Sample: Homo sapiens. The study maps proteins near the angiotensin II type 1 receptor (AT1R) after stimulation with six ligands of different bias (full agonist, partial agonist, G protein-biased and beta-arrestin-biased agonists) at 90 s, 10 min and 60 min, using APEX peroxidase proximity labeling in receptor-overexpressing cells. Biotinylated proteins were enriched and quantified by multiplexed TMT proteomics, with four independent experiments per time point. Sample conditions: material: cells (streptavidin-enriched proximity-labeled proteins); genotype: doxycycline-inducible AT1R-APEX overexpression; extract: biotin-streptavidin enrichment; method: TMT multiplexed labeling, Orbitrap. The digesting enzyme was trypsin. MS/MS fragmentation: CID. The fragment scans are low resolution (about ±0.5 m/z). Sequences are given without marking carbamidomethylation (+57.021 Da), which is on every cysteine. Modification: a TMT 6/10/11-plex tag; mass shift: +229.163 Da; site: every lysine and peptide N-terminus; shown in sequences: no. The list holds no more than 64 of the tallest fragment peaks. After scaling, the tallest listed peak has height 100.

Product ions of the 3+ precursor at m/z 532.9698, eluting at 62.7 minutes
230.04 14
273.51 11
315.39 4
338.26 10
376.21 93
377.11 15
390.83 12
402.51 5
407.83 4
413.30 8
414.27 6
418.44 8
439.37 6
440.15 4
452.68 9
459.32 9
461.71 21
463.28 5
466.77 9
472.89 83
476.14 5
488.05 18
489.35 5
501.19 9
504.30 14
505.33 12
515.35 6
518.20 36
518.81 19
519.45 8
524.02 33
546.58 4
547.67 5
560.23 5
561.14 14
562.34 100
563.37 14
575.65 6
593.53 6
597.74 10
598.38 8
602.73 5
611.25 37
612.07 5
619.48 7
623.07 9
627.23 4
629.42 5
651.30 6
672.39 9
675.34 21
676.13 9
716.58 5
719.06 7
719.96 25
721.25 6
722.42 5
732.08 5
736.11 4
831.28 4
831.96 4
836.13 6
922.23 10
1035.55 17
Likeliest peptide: NAFISCIWK
Confidence: very strong
Mods: only the fixed ones; Calculated mass: 1595.8900 Da; Precursor error: -1.5 ppm; Matched intensity: 43%; Backbone bonds with an ion: 3 of 8; Neutral mass: 1595.888 Da; Stretches of unproven order: A2-I7
Peaks accounted for: 376.21: y1 +K | 562.34: y2 +W | 627.23: y8++ | 611.25: b8++ | 338.26: b4++ or y3++ | 452.68: b6-H2O++ or y5-H2O++ | 461.71: y5++ or b6++ | 518.20: y6++ or b7++ | 675.34: y3 or b4 | 1035.55: y6 or b7 | 377.11: y1 isotope | 563.37: y2 isotope